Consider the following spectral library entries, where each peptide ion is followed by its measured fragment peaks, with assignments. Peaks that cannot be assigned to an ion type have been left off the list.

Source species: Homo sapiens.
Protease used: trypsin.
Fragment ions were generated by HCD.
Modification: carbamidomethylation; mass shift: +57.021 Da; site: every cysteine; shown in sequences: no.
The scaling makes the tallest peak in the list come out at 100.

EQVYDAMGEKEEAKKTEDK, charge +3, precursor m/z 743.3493
102.055; 18 = a1,
129.102; 22 = y1-18,
130.086; 7 = y1-17,
136.075; 24 = immonium Y,
147.112; 13 = y1,
230.113; 4 = a2,
240.097; 97 = b2-18,
241.081; 15 = b2-17,
258.108; 66 = b2,
262.139; 20 = y2,
279.096; 5 = int YD,
339.165; 54 = b3-18,
350.134; 7 = int YDA,
357.176; 14 = b3,
378.165; 10 = int VYD,
391.180; 3 = y3,
410.231; 6 = y7(2+),
492.228; 13 = y4,
502.229; 5 = b4-18,
603.320; 6 = y10(2+),
617.255; 7 = b5-18,
620.324; 9 = y5,
624.626; 11 = y16(3+),
657.649; 5 = y17(3+),
657.983; 9 = y17(3+)+i,
687.349; 5 = y12-18(2+),
688.289; 4 = b6-18,
696.352; 22 = y12(2+),
737.345; 44 = parent-18(3+),
748.417; 3 = y6,
761.872; 23 = y13(2+),
788.385; 5 = y14-18(2+),
797.391; 43 = y14(2+),
819.454; 5 = y7,
845.899; 8 = y15-18(2+),
846.400; 9 = y15-18(2+)+i,
854.904; 60 = y15(2+),
927.431; 12 = y16-18(2+),
936.436; 100 = y16(2+),
948.499; 4 = y8,
974.945; 3 = b17-18(2+),
976.965; 7 = y17-18(2+),
985.970; 65 = y17(2+),
1032.463; 3 = b18-18(2+),
1077.539; 6 = y9
Confidence: 99%

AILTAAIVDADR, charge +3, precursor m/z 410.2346
157.134; 56 = a2,
158.093; 8 = y1-17,
159.077; 5 = int DA-28,
173.092; 9 = int TA,
175.119; 58 = y1,
185.129; 20 = b2,
187.071; 4 = int DA,
187.108; 8 = int VD-28,
187.144; 22 = int LT-28,
197.129; 20 = int LT-18,
215.103; 5 = int VD,
215.140; 11 = int LT,
226.119; 7 = int TAA-18,
244.130; 14 = int TAA,
256.166; 7 = int AAI,
268.166; 19 = int LTA-18,
273.120; 10 = y2-17,
286.176; 8 = int LTA,
290.146; 7 = y2,
344.157; 5 = y3-17,
357.214; 16 = int LTAA,
361.183; 59 = y3,
381.250; 6 = b4-18,
452.288; 14 = b5-18,
459.183; 6 = y4-17,
470.298; 11 = b5,
476.211; 100 = y4,
513.340; 5 = a6,
523.325; 10 = b6-18,
541.336; 12 = b6,
575.279; 68 = y5,
688.362; 16 = y6,
759.400; 13 = y7,
830.440; 15 = y8,
931.482; 5 = y9
Confidence: 99%